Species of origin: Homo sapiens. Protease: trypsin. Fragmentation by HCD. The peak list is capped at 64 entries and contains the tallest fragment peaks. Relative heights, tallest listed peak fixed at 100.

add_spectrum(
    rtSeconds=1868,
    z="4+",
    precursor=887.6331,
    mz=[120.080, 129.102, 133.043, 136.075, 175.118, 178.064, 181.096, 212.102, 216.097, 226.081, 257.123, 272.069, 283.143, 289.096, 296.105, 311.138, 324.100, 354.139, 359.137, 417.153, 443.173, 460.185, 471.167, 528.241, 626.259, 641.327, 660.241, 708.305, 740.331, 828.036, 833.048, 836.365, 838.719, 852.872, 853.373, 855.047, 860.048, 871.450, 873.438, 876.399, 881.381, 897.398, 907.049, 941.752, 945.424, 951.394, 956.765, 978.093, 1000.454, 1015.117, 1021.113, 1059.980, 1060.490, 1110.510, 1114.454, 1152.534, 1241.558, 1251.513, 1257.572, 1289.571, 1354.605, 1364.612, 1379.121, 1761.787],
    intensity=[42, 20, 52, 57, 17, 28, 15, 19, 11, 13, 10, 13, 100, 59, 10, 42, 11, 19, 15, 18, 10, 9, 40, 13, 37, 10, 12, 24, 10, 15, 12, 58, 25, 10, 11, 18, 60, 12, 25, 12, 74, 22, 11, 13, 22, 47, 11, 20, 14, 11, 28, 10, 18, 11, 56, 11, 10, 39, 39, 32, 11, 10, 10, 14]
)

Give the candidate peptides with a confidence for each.
FYC[+57.0215]QQNEPNM[+15.9949]TTQKGPENLHYDQGC[+57.0215]QTSR, high, 99%

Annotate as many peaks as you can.
- 120.080: Imm-F
- 133.043: Imm-C(cam)
- 136.075: Imm-Y
- 175.118: y1
- 212.102: internal PN
- 257.123: internal QQ
- 283.143: a2
- 289.096: internal C[+57.0215]Q
- 296.105: internal YC[+57.0215]-CO
- 311.138: b2
- 324.100: internal YC[+57.0215]
- 359.137: internal PNM[+15.9949]
- 417.153: internal C[+57.0215]QQ
- 443.173: a3
- 460.185: internal PNM[+15.9949]T
- 471.167: b3
- 626.259: y10++
- 708.305: y6
- 836.365: y7
- 852.872: y14++
- 853.373: y14++ isotope
- 860.048: y22+++
- 881.381: y15++
- 945.424: y16++
- 951.394: y8
- 1000.454: y17-H2O++
- 1059.980: y18++
- 1060.490: y18++ isotope
- 1110.510: y19++
- 1114.454: y9
- 1251.513: y10
- 1257.572: y22-CH4SO++
- 1289.571: y22++

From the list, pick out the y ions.
y1, y6, y7, y8, y9, y10, y14, y15, y16, y18, y19 and y22.

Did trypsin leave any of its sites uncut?
Uncut after K14; total 1.

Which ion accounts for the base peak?
That peak, m/z 283.143, is a2: the first 2 residues (FY), charge 1+, minus CO.

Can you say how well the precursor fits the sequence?
Theoretical m/z = 887.6320, thus error = +1.3 ppm.